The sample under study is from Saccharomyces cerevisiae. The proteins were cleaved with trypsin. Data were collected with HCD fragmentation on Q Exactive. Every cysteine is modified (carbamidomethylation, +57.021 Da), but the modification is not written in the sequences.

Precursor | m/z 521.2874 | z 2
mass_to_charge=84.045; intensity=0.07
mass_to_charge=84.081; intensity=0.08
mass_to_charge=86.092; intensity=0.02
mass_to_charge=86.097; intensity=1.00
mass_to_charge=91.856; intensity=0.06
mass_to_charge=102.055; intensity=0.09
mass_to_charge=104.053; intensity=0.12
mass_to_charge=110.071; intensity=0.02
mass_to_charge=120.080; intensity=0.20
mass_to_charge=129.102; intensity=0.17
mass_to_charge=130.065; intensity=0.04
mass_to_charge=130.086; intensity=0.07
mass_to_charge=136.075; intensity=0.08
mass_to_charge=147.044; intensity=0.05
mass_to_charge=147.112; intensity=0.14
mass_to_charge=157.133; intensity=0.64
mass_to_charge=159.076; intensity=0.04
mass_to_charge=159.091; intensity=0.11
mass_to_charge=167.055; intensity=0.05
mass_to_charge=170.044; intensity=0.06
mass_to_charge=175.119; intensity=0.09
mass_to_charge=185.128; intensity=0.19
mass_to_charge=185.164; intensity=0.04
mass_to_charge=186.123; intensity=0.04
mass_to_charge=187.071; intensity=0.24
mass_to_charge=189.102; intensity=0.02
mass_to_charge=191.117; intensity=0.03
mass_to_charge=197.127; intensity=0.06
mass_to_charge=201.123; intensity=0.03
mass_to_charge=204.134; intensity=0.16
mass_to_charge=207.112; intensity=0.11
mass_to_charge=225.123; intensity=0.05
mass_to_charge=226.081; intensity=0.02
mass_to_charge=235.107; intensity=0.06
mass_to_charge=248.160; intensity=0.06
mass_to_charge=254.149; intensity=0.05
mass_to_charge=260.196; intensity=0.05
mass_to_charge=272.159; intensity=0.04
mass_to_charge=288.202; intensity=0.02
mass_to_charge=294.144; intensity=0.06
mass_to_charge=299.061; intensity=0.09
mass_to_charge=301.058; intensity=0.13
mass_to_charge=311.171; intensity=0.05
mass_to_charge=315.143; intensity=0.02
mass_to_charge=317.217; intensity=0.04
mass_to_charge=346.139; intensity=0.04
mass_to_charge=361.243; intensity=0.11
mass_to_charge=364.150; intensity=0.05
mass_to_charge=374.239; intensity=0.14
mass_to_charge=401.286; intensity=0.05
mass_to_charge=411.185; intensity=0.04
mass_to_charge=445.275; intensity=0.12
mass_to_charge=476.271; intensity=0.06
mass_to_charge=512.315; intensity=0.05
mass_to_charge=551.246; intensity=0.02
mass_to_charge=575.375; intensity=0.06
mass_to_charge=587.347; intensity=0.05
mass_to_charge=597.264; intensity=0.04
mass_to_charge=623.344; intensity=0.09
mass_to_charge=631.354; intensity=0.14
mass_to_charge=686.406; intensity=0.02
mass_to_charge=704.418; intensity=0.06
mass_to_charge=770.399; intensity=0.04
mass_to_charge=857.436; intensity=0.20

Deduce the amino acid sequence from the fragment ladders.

Precursor record: m/z 521.2874 | charge 2+ | neutral mass 1040.560 Da.

y series read C-terminus first; origin at water plus a proton (19.018):
y1 147.112: +128.094 = K
y2 260.196: +113.084 = L/I
y3 361.243: +101.047 = T
y4 476.271: +115.028 = D
y5 623.344: +147.073 = F
y6 770.399: +147.055 = F
y7 857.436: +87.037 = S
Gap from the last y ion to MH+: 184.13 = possibly A + L/I (order not shown)

b series, reading in from the N-terminus, initial value a proton (1.007):
b2 185.128: +184.121 = possibly A + L/I (order not shown)
b3 272.159: +87.031 = S

What the steps support is (184.121 Da)SFFDTLK; they leave the rest open. Each L may be isoleucine.

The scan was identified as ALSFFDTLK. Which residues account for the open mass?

AL accounts for the 184.121 gap (calc. 184.121).
Calculated mass 1040.554 Da; observed 1040.560 Da.

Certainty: 90%
Peaks accounted for:
84.08: immonium K-17
86.10: immonium L/I
120.08: immonium F
129.10: y1-18
130.09: y1-17
147.11: y1
157.13: a2
185.13: b2
201.12: internal-LS
207.11: internal-SF-28
235.11: internal-SF
254.15: b3-18
260.20: y2
272.16: b3
346.14: internal-FDT-18
361.24: y3
364.15: internal-FDT
476.27: y4
623.34: y5
770.40: y6
857.44: y7